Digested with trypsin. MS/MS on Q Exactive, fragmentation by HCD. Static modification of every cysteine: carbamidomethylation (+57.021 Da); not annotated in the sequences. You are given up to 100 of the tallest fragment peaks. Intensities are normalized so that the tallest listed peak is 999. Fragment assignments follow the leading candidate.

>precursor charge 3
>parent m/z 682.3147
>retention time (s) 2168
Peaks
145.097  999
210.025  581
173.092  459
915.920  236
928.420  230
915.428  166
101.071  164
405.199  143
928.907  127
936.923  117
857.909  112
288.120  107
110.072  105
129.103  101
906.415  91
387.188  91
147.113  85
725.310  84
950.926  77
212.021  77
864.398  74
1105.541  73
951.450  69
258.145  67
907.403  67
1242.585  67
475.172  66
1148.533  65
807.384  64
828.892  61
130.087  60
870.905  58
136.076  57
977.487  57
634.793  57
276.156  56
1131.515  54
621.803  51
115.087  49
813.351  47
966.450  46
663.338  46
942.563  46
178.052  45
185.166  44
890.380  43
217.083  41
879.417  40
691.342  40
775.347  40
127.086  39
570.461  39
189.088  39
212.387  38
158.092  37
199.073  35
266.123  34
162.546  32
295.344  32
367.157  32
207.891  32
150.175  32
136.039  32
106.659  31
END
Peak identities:
ion	m/z
y(1)	147.113
y(2)	276.156
y(3)	405.199
y(5)	663.338
y(7)	907.403
y(13)++	828.892
y(14)++	879.417
y(15)++	936.923
b(2)	173.092
b(3)	288.120
y(1)-H2O	129.103
y(1)-NH3	130.087
y(2)-H2O	258.145
y(3)-H2O	387.188
y(6)-NH3	775.347
y(7)-NH3	890.380
y(9)-NH3	1131.515
y(10)-NH3++	634.793
y(11)-NH3++	691.342
y(14)-NH3++	870.905
y(15)-NH3++	928.420
a(2)	145.097
internal DT-CO	189.088
internal DT-H2O	199.073
internal DT	217.083
internal HQ	266.123
internal DTEE	475.172
imm. Q	101.071
imm. H	110.072
Shortlist:
1. TADTEELHQLDETR[Deamidated]EEK 90%
Precursor mass error: -0.5 ppm
Share of listed intensity explained: 56%
Bonds covered: 8 of 16
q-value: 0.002
Observed mass: 2043.922 Da
Residues whose order the peaks leave open: T1-A2, E5-L10, D11-E12, T13-R14